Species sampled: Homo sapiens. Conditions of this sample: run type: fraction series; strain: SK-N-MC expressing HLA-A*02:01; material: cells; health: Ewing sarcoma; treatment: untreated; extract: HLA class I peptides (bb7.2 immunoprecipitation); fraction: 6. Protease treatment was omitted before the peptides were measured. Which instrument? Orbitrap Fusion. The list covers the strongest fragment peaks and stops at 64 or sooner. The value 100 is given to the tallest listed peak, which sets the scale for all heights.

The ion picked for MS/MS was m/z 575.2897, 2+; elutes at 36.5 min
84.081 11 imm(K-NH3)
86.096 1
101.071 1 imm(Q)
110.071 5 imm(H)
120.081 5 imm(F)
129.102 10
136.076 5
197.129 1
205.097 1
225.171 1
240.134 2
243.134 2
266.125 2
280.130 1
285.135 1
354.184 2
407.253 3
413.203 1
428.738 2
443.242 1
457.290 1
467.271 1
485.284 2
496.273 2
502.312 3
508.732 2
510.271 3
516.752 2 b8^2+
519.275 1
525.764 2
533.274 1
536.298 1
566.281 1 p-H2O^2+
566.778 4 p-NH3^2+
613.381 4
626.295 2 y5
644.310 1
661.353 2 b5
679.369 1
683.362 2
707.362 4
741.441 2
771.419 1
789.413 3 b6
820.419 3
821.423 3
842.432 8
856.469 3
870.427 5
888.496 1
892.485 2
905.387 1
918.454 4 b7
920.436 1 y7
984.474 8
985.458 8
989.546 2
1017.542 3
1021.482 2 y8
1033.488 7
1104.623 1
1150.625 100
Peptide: KTFFHQENV, 0.90
PTMs: none; Precursor error: +2.9 ppm; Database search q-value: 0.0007; Protein: Large subunit GTPase 1 homolog (LSG1, Q9H089); Residues: 594-602; Taxon: Homo sapiens; Observed mass: 1148.565 Da; Order taken from the database: none
Apparently also in the isolation window: RLGGTKQDYL, 2+, precursor 575.82. Ions: b5 485.28, b6 613.38, b7 741.44, b8 856.47